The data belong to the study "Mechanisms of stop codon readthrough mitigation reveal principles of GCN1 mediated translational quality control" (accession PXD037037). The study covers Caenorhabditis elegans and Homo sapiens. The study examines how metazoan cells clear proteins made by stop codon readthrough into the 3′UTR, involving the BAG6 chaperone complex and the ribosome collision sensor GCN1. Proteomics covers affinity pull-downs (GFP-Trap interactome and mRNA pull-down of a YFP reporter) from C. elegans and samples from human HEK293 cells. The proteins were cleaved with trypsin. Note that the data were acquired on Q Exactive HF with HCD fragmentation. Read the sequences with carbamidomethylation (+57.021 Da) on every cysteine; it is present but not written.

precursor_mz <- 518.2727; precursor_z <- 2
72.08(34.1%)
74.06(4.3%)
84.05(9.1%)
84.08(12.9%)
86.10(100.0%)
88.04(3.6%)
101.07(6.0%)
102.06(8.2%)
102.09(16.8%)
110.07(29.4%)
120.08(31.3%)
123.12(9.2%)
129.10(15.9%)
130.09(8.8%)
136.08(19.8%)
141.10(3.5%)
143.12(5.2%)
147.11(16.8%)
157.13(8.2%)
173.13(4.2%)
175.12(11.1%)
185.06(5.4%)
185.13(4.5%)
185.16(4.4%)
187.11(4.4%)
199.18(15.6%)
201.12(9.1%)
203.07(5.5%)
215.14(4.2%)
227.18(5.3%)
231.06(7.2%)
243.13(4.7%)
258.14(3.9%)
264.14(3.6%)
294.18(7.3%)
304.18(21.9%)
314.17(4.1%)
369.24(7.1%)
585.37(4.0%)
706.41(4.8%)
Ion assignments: {"y1": 147.11, "y2": 294.18, "y6": 706.41, "b2": 231.06, "y1-H2O": 129.10, "y1-NH3": 130.09, "a1": 88.04, "a2": 203.07, "internal-EI-CO": 215.14, "internal-EI": 243.13, "internal-AEI": 314.17, "immonium V": 72.08, "immonium E-H2O": 84.05, "immonium K-NH3": 84.08, "immonium L/I": 86.10, "immonium E": 102.06, "immonium F": 120.08}
Proposed peptides:
1. DDVAEIVFK (very high, 99%)
Mods: none
Chemical formula: C47H74N10O16
Mass error: +2.3 ppm
Matched intensity: 57%
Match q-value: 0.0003
Source protein: Twitchin (unc-22, Q23551)
Location: 1554-1562
Species: Caenorhabditis elegans
Residues the ladder does not order: A4-V7